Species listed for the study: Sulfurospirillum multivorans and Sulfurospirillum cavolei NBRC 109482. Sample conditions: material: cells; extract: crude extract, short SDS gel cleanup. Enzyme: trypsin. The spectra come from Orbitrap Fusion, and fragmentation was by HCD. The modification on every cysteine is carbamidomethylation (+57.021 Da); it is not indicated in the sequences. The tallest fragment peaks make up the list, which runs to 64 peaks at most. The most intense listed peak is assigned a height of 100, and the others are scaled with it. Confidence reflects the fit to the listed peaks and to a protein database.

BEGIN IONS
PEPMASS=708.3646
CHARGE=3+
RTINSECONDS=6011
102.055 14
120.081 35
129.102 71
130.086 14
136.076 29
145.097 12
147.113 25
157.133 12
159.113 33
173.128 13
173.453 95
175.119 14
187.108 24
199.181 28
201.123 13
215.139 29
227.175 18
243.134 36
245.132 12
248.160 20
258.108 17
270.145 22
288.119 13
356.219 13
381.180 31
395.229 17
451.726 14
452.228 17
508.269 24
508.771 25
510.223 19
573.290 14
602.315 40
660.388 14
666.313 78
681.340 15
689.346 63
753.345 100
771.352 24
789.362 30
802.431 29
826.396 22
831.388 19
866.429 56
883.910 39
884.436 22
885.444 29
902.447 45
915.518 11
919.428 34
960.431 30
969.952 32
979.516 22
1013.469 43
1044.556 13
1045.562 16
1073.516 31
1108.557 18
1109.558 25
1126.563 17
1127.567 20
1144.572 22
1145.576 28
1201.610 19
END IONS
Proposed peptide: QESITTELIEIISGVESM(+15.99)K (99%)
PTMs: oxidation on M18 | Molecular formula: C90H155N21O35S | Theoretical neutral mass: 2122.0715 Da | Mass error: +0.2 ppm | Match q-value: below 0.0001 | Measured neutral mass: 2122.072 Da
Marked peaks: y(1) (147.11), y(3) (381.18), y(4) (510.22), y(6) (666.31), y(7) (753.35), y(8) (866.43), y(9) (979.52), y(10) (1108.56), b(2) (258.11), b(7) (789.36), b(8) (902.45), b(10) (1144.57), y(1)-18 (129.10), y(1)-17 (130.09), y(7)-64 (689.35), y(8)-64 (802.43), y(9)-64 (915.52), y(10)-64 (1044.56), y(11)-18^2+ (602.32), b(7)-18 (771.35), b(8)-18 (884.44), b(10)-18 (1126.56), internal ELI (356.22), imm(E) (102.06), y(10)-64 iso1 (1045.56), y(10) iso1 (1109.56), b(10)-18 iso1 (1127.57), b(10) iso1 (1145.58)
Further peaks fit a co-eluting peptide: VSTADTDAYKIEASYDFTK, 3+, precursor 709.00. Ions: b(2) (187.11), y(2) (248.16), y(3) (395.23), y(7) (831.39), y(8) (960.43), y(9) (1073.52), y(10) (1201.61)